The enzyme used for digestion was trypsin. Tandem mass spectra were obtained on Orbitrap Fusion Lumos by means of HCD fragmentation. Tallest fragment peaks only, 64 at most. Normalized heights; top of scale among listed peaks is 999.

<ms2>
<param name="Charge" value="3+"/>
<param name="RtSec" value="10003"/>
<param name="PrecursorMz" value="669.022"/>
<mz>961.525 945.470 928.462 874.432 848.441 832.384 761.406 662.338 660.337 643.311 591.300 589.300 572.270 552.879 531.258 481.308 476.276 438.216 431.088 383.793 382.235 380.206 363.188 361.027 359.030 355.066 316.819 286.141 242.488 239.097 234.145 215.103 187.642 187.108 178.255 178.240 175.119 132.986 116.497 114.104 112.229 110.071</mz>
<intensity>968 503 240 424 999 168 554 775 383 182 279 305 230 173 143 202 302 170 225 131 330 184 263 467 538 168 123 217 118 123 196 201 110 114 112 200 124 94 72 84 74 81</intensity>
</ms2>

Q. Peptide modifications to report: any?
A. No modification to report.

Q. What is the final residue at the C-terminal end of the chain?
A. It is lysine (K).

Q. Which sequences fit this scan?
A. QFAEIAVDAVLSVADIESK (high, 99%)

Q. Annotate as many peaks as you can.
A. y(8) at 848.441, y(9) at 961.525, y(6) at 662.338, y(7) at 761.406, b(9) at 945.470, b(8) at 874.432, b(6) at 660.337, b(5) at 589.300, y(4) at 476.276, y(5) at 591.300, y(3) at 363.188, b(5)-NH3 at 572.270, int AVD at 286.141, int VD at 215.103, y(2) at 234.145, b(6)-NH3 at 643.311, int SV at 187.108